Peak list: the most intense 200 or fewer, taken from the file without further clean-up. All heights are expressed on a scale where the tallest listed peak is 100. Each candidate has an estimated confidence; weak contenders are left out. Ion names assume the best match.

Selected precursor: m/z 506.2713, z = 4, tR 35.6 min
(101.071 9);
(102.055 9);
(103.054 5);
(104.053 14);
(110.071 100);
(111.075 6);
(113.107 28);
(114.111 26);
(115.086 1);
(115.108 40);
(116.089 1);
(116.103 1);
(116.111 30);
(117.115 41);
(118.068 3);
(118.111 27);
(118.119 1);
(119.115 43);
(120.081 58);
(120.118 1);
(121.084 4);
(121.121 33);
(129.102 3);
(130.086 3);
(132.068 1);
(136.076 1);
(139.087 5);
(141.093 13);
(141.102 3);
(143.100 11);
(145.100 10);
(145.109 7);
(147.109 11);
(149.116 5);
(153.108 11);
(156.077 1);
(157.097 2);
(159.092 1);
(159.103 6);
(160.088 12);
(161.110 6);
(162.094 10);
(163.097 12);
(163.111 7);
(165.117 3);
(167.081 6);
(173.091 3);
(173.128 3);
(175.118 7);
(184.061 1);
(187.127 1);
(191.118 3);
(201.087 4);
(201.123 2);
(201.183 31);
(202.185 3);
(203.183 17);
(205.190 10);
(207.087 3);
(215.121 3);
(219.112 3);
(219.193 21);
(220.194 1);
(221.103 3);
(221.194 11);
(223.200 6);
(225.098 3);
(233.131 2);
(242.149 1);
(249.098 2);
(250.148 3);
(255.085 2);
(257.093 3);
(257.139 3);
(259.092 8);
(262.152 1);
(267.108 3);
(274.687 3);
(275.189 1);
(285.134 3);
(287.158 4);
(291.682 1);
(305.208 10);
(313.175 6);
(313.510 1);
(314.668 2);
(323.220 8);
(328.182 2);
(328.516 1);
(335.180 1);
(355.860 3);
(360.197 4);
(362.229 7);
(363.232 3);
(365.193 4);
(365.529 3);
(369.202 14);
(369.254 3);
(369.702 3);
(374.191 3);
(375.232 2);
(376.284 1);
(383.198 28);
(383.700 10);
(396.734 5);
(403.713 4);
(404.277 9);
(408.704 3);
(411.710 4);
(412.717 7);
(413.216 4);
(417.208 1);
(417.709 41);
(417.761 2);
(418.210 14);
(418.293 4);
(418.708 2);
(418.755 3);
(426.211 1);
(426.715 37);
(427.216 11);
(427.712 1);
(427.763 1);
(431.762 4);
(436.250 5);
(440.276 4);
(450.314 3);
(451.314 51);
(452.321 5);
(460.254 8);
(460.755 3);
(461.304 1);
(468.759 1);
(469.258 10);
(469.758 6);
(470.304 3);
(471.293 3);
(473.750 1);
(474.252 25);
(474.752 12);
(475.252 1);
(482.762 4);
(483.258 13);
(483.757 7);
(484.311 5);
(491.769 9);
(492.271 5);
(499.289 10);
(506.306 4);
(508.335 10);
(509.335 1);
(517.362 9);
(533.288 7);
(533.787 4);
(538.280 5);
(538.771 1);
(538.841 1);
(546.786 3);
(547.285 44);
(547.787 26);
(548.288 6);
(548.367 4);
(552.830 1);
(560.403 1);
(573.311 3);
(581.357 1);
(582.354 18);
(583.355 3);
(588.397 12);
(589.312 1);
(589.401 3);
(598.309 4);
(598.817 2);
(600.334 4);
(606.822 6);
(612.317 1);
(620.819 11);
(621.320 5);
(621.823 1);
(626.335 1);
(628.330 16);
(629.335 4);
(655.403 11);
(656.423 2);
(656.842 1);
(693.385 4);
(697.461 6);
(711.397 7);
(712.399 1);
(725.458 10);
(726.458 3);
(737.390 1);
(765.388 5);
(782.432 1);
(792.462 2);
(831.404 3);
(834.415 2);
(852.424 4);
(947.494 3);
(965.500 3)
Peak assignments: y1 = 451.314, y2 = 582.354, y2++ = 291.682, y3 = 711.397, y4 = 782.432, b1 = 362.229, b2 = 499.289, b2++ = 250.148, b3 = 628.330, b3++ = 314.668, b4 = 765.388, b4++ = 383.198, b5 = 852.424, b5++ = 426.715, b6 = 965.500, b6++ = 483.258, b7++ = 547.285, b7+++ = 365.193, b8++ = 620.819, y3-H2O = 693.385, b4-H2O++ = 374.191, b5-H2O = 834.415, b5-H2O++ = 417.709, b6-H2O = 947.494, b6-H2O++ = 474.252, b7-H2O++ = 538.280, b7-NH3++ = 538.771, a2 = 471.293, a3 = 600.334, a4 = 737.390, internal AE-CO = 173.091, internal SI-CO = 173.128, internal FA-CO = 191.118, internal AE = 201.087, internal SI = 201.123, internal HS-H2O = 207.087, internal FA = 219.112, internal HS = 225.098, internal IQ = 242.149, internal HE-H2O = 249.098, internal HE = 267.108, internal IQFA = 460.254, Imm-Q = 101.071, Imm-E = 102.055, Imm-M = 104.053, Imm-H = 110.071, intact tag = 305.208, reporter ion = 113.107, reporter ion = 114.111, reporter ion = 115.108, reporter ion = 116.103, reporter ion = 116.111, reporter ion = 117.115, reporter ion = 118.111, reporter ion = 118.119, reporter ion = 119.115, reporter ion = 120.118, reporter ion = 121.121, Imm-H isotope = 111.075, b1 isotope = 363.232, b7+++ isotope = 365.529, b4++ isotope = 383.700, b5-H2O++ isotope = 418.210, b5-H2O++ 2nd isotope = 418.708, b5++ isotope = 427.216, y1 isotope = 452.321, b6-H2O++ isotope = 474.752, b6-H2O++ 2nd isotope = 475.252, b6++ isotope = 483.757, b7++ isotope = 547.787, b7++ 2nd isotope = 548.288, y2 isotope = 583.355, b8++ isotope = 621.320, b8++ 2nd isotope = 621.823, b3 isotope = 629.335, y3 isotope = 712.399
Match: (+304.21)-GHEHSIQFAEMK(+304.21)
How sure: 0.99
Other candidates: none found
Modified residues: an iTRAQ 8-plex tag on the N-terminus and an iTRAQ 8-plex tag on K12
Chemical formula: C75[13C]14H140N24[15N]2O25S
Measured neutral mass: 2021.056 Da
Order not fixed by the main ion series: none

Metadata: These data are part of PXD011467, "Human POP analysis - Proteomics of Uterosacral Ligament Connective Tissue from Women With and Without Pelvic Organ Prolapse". Origin (species): Homo sapiens. The proteins underwent trypsin digestion. The instrument was Q Exactive.